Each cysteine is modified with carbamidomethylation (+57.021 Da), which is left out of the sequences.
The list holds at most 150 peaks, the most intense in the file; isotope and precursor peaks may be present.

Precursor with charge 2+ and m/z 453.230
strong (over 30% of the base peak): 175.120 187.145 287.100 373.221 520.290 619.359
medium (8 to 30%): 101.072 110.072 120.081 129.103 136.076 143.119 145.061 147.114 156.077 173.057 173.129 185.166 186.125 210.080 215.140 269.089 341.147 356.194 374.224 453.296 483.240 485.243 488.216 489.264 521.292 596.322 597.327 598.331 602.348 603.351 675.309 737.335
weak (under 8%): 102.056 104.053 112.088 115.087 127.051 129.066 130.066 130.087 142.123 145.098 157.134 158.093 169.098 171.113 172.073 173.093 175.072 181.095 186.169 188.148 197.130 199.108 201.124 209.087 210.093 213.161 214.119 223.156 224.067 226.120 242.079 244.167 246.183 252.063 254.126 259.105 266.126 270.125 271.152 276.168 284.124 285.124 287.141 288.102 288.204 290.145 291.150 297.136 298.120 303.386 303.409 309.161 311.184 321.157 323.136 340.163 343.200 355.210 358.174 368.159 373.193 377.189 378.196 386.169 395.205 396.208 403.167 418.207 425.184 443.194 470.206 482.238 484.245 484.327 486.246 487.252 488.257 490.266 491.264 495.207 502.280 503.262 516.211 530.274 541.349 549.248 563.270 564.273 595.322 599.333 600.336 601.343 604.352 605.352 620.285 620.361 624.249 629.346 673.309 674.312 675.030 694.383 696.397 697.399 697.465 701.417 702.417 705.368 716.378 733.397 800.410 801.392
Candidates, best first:
* DGNVFPTR (confidence 99%)
Modified residues: none
Molecular formula: C39H60N12O13
Cleavages seen: 6 of 7
Observed mass: 904.445 Da
Fragment annotation: 520.29 = y4 | 373.22 = y3 | 287.10 = b3 | 619.36 = y5 | 175.12 = y1 | 521.29 = y4 13C | 173.06 = b2 | 269.09 = b3-H2O | 374.22 = y3 13C | 120.08 = Imm-F | 145.06 = a2 | 356.19 = y3-NH3 | 358.17 = a4 | 620.36 = y5 13C | 601.34 = y5-H2O | 158.09 = y1-NH3 | 386.17 = b4 | 276.17 = y2 | 503.26 = y4-NH3 | 733.40 = y6 | 112.09 = Imm-R-NH3 | 355.21 = y3-H2O | 259.11 = a3 | 288.10 = b3 13C | 716.38 = y6-NH3 | 368.16 = b4-H2O | 516.21 = b5-NH3 | 502.28 = y4-H2O

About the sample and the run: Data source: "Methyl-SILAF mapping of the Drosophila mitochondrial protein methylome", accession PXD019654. Organism: Drosophila melanogaster. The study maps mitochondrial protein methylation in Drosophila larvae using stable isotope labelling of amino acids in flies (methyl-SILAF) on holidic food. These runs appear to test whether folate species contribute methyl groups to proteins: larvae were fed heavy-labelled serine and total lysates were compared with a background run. Protein digestion was performed with trypsin. The method of fragmentation was HCD.